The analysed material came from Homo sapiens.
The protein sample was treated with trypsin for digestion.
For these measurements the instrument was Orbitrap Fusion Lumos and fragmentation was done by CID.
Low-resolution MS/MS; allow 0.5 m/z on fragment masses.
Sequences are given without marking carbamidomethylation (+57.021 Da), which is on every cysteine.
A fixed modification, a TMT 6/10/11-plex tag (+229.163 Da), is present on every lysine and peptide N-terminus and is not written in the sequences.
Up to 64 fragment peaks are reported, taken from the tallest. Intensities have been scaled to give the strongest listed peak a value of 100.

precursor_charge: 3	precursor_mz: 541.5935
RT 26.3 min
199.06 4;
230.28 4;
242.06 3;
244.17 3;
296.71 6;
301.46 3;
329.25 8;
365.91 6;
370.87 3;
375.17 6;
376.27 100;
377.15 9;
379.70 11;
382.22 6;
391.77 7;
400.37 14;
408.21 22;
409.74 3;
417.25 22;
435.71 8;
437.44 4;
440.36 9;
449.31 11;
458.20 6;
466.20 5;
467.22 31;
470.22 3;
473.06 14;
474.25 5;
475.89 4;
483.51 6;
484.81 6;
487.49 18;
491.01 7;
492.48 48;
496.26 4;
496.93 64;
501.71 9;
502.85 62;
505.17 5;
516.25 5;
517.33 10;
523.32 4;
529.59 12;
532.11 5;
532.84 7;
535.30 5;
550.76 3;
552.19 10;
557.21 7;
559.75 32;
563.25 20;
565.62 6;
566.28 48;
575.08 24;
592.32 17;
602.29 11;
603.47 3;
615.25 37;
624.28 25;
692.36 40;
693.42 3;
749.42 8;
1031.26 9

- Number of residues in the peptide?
  Residues: 10.

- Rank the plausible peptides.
  1. VAYEGS(+79.97)DSEK, 0.99

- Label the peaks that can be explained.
  y3++ at 296.71, b1+ at 329.25, b5++ at 375.17, y1+ at 376.27, y1+ isotope at 377.15, b2-H2O+ at 382.22, b2+ at 400.37, b6-H3PO4++ at 409.74, y6-H3PO4++ at 417.25, y6++ at 466.20, b7-H3PO4++ at 467.22, b7++ at 516.25, a3+ at 535.30, b8-H2O++ at 550.76, b8++ at 559.75, b3+ or y8-H3PO4++ at 563.25, y3+ at 592.32, b9-H2O++ at 615.25, b9++ at 624.28, b4+ at 692.36, b4+ isotope at 693.42, b5+ at 749.42

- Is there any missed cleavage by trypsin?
  Zero.

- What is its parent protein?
  Endonuclease III-like protein 1 (NTHL1, P78549), residues 58 to 67.